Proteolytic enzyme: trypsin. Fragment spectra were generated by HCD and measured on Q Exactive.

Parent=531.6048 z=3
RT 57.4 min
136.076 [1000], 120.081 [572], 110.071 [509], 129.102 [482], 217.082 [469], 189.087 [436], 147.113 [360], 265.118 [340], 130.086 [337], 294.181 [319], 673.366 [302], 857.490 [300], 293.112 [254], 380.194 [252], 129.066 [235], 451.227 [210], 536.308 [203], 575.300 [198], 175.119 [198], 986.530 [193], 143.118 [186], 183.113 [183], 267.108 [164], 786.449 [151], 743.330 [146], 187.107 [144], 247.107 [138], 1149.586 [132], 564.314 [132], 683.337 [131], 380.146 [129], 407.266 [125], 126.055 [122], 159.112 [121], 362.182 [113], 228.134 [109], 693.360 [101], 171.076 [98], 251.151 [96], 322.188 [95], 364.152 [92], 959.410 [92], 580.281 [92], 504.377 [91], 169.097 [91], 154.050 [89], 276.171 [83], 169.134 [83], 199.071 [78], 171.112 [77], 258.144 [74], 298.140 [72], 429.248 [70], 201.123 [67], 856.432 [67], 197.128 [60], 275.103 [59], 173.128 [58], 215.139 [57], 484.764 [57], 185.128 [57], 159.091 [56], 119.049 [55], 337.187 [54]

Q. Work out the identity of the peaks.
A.
147.11	y1 +K
294.18	y2 +F
407.27	y3 +I
536.31	y4 +E
673.37	y5 +H
337.19	y5²⁺
786.45	y6 +L
857.49	y7 +A
429.25	y7²⁺
986.53	y8 +E
1149.59	y9 +Y
575.30	y9²⁺
683.34	y11²⁺ +SE
129.07	b2 +GA
228.13	b3 +V
129.10	y1-H2O
130.09	y1-NH3
276.17	y2-H2O
484.76	y8-H2O²⁺
143.12	internal AV-CO
159.11	internal VS-CO
169.10	internal VS-H2O
171.11	internal AV
185.13	internal AL
187.11	internal VS
189.09	internal SE-CO
199.07	internal SE-H2O
217.08	internal SE
251.15	internal LH
258.14	internal AVS
265.12	internal EY-CO
267.11	internal HE
275.10	internal EY-H2O
293.11	internal EY
322.19	internal ALH
362.18	internal LHE-H2O
364.15	internal YEA
380.15	internal SEY
380.19	internal LHE
451.23	internal EALH
110.07	immonium H
120.08	immonium F
136.08	immonium Y

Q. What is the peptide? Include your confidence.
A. GAVSEYEALHEIFK
ID confidence: confident, 99%

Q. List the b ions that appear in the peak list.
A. b2 and b3.